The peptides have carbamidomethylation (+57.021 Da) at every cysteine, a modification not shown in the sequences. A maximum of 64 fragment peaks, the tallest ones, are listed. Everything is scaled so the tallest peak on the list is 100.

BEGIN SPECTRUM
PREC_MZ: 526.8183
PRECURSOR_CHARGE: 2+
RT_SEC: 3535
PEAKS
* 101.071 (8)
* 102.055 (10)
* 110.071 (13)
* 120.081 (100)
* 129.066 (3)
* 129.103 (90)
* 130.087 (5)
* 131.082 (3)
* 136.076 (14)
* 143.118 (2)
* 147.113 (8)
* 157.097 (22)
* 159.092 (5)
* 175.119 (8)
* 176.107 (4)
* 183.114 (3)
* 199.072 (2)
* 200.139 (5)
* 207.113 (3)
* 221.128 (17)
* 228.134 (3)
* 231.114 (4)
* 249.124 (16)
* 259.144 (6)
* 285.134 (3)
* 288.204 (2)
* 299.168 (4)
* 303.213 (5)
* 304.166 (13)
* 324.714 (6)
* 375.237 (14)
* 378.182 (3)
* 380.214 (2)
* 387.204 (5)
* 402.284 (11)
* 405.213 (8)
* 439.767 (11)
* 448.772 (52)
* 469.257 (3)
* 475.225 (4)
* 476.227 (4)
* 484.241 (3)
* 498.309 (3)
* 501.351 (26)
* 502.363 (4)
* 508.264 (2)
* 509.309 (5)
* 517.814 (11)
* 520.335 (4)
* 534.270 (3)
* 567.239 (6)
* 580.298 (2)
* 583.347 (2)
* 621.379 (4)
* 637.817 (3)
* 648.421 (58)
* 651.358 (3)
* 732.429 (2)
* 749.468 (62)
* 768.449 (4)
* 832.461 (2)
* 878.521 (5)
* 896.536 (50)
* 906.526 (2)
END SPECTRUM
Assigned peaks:
  147.113 y1
  303.213 y2
  402.284 y3
  501.351 y4
  648.421 y5
  324.714 y5++
  749.468 y6
  375.237 y6++
  896.536 y7
  448.772 y7++
  498.309 y8++
  157.097 b2
  304.166 b3
  405.213 b4
  906.526 b8
  130.087 y1-NH3
  878.521 y7-H2O
  439.767 y7-H2O++
  387.204 b4-H2O
  534.270 b5-H2O
  129.103 a2
  517.814 p-H2O++
  221.128 internal-FT-CO
  231.114 internal-FT-H2O
  249.124 internal-FT
  120.081 imm F
Likeliest peptide: GVFTFVVRK
Conf.: very high, 99%
Other possibilities: -
Elemental formula: C51H81N13O11 | Precursor error: +4.0 ppm | Explained intensity: 78% | Bond coverage: 8 of 8 | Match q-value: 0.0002 | Measured neutral mass: 1051.622 Da

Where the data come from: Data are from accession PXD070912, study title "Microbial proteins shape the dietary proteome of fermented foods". Sample conditions: material: tempeh; extract: SDS lysate, S-Trap tryptic peptides. Digestion protease: trypsin. MS2 spectra: HCD, acquired on Orbitrap Exploris 480.